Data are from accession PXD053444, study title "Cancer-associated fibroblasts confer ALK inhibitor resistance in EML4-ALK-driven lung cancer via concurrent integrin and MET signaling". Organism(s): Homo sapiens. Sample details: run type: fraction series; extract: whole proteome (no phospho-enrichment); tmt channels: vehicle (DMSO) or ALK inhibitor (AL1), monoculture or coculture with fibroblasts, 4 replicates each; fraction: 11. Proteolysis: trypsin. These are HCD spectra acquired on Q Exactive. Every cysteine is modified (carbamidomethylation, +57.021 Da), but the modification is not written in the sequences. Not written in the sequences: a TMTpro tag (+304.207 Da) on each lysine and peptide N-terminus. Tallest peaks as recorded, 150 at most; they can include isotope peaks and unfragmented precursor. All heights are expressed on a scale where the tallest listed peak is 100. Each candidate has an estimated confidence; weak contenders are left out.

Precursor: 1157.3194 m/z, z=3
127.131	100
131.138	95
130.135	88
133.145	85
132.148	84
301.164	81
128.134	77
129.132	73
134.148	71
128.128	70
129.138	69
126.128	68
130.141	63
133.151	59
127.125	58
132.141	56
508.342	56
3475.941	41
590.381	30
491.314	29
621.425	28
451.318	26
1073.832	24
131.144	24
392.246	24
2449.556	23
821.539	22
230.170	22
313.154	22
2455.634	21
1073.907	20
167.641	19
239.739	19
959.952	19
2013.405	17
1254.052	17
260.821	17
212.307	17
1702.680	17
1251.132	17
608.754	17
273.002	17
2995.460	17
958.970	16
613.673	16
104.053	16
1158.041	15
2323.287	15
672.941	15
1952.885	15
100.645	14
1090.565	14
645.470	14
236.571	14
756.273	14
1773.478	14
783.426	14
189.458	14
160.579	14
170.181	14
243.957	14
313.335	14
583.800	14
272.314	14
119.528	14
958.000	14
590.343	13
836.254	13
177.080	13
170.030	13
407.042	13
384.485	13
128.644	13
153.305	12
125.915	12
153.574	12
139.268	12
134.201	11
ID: SVVTGGVQSVMGSRLGQMVLSGVDTVLGK
Estimated confidence: good, 90%
Mods: only the fixed ones
Calculated monoisotopic mass: 3468.9293 Da
Bond coverage: 8 of 28
Stretches of unproven order: T4-L20, S21-D24, T25-V26
Assigned peaks: 451.318 [y1], 508.342 [y2], 621.425 [y3], 821.539 [y5], 590.343 [y9^2+], 392.246 [b1], 491.314 [b2], 590.381 [b3], 104.053 [M immonium], 126.128 [tag reporter], 127.125 [tag reporter], 127.131 [tag reporter], 128.128 [tag reporter], 128.134 [tag reporter], 129.132 [tag reporter], 129.138 [tag reporter], 130.135 [tag reporter], 130.141 [tag reporter], 131.138 [tag reporter], 131.144 [tag reporter], 132.141 [tag reporter], 132.148 [tag reporter], 133.145 [tag reporter], 133.151 [tag reporter], 134.148 [tag reporter]